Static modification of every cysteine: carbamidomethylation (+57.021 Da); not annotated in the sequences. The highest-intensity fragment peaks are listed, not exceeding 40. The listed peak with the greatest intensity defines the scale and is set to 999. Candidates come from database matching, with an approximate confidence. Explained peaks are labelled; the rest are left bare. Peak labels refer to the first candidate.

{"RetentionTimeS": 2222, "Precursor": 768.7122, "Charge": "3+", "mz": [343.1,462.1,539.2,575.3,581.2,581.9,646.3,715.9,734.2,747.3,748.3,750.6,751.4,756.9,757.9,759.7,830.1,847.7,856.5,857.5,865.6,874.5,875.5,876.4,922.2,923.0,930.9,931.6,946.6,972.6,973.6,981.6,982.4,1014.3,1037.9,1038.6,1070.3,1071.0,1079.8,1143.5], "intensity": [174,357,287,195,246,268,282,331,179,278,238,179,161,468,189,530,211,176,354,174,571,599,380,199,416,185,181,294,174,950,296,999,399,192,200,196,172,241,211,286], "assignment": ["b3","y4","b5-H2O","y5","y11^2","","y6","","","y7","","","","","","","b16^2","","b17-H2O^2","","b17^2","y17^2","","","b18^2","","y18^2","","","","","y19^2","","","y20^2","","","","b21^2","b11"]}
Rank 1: DNITIDEAAAESQAQTALDSLK
Probability correct: 0.99
Molecular formula: C95H158N26O40; Calculated monoisotopic mass: 2303.1129 Da; Error: +0.8 ppm; Matched intensity: 47%; Cleavages seen: 10 of 21; Neutral mass: 2303.115 Da; Residues the ladder does not order: D1-N2, D6-E11, S12-Q15, D19-L21

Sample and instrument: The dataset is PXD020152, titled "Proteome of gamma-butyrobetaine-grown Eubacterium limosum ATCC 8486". Origin (species): Eubacterium limosum. Recorded for this sample: strain: ATCC 8486; genome: CP019962.1; material: cells; treatment: gamma-butyrobetaine as growth substrate; dose: 50 mM; medium: defined anaerobic low salt medium. The proteins had been digested by trypsin. The spectra were recorded on Orbitrap Fusion. Fragments were measured at unit resolution, so match them within 0.5 m/z.